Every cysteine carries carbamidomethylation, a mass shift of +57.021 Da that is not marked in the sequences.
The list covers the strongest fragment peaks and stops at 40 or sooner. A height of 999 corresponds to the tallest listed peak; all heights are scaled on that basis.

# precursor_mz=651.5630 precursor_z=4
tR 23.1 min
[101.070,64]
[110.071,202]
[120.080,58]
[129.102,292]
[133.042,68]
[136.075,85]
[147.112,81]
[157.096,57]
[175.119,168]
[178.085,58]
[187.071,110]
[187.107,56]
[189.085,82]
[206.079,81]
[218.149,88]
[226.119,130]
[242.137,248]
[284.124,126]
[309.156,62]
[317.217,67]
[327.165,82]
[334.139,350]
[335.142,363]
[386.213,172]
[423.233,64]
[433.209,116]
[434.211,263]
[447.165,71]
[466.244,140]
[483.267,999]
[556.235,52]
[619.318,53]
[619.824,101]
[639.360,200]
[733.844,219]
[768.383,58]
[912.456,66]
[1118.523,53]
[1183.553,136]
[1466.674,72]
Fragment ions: y1+ (175.12), y3+ (386.21), y4+ (483.27), y4++ (242.14), y6+ (639.36), y9+ (912.46), b2+ (189.09), b11+ (1183.55), b14+ (1466.67), b14++ (733.84), y4-NH3+ (466.24), internal GV-CO (129.10), internal GV (157.10), internal DA (187.07), internal SV (187.11), internal PQ (226.12), internal PAD (284.12), internal PPN (309.16), internal PQSGEG (556.24), Q immonium (101.07), H immonium (110.07)
Matches:
#1 TSVDASKEDLHPADPQSGEGVPPNR (90%)
Molecular formula: C108H171N33O42
Theoretical neutral mass: 2602.2259 Da
Mass error: -1.2 ppm
Intensity explained: 63%
Observed mass: 2602.223 Da
Order not fixed by the main ion series: T1-S2, V3-H11, P12-D14, P15-Q16, S17-E19, G20-V21, P23-N24

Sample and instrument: Conditions of this sample: run type: standard. Precursor fragmentation: HCD. The peptides are synthetic standards.